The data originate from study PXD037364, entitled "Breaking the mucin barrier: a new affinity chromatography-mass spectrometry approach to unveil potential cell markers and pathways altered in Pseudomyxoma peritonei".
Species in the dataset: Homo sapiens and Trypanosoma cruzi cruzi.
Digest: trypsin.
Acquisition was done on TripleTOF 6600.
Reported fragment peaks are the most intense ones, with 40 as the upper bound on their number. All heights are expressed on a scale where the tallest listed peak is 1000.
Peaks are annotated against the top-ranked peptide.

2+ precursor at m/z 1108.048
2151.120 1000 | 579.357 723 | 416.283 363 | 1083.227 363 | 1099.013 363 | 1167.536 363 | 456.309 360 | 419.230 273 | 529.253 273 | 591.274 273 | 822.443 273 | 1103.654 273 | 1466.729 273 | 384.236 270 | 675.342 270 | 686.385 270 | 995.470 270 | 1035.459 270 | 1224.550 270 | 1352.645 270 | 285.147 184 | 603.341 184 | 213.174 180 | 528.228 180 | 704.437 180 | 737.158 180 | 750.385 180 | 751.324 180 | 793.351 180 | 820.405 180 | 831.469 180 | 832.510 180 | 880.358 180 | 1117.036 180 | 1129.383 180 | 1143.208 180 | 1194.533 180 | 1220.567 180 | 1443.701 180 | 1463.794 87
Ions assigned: [(419.230, "y5"), (591.274, "y7"), (603.341, "b5"), (675.342, "b12-H2O 2+"), (686.385, "b6-CH4SO"), (750.385, "b6"), (1167.536, "y12"), (1224.550, "y13"), (1352.645, "y14")]
Candidate: VIKDFM[Oxidation]IQGGDFTRGDGTGGK
Confidence: 0.90
Modified residues: oxidation on M6
Elemental formula: C95H151N27O32S
Explained intensity: 22%
Backbone bonds with an ion: 7 of 20
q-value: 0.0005
Protein's organism: Homo sapiens
Neutral mass: 2214.081 Da
Order not shown by the fragments: V1-F5, G10-R14, G15-D16, G17-K21